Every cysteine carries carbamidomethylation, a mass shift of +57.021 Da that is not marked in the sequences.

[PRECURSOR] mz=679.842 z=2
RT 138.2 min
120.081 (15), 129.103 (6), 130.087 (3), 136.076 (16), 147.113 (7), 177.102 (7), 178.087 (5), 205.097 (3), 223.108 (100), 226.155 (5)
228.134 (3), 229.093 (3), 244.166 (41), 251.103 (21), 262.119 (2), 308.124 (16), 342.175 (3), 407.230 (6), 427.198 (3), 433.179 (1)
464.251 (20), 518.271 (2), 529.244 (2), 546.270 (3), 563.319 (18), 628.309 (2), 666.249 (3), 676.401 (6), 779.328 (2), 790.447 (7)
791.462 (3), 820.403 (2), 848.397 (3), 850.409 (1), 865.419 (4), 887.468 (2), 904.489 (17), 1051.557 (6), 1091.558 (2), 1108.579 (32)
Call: SYGFNNIVGYPK
Assignment confidence: confident
Alternatives: -
Modified residues: none
Elemental formula: C64H91N15O18
Matched intensity: 92%
Cleavages seen: 10 of 11
Protein match: Dimethylglycine dehydrogenase, mitochondrial (DMGDH, Q9UI17)
Residues: 448-459
Ion assignments:
147.11 → y1
244.17 → y2
407.23 → y3
464.25 → y4
563.32 → y5
676.40 → y6
790.45 → y7
904.49 → y8
1051.56 → y9
1108.58 → y10
251.10 → b2
308.12 → b3
129.10 → y1-H2O
130.09 → y1-NH3
226.16 → y2-H2O
887.47 → y8-NH3
1091.56 → y10-NH3
666.25 → b6-NH3
223.11 → a2
177.10 → internal GF-CO
205.10 → internal GF
228.13 → internal NI
229.09 → internal NN
262.12 → internal FN
342.18 → internal NNI
120.08 → imm(F)
136.08 → imm(Y)

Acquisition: The sample material stems from Homo sapiens. Conditions of this sample: method: Q Exactive, LC-MS/MS. Fragmented using HCD.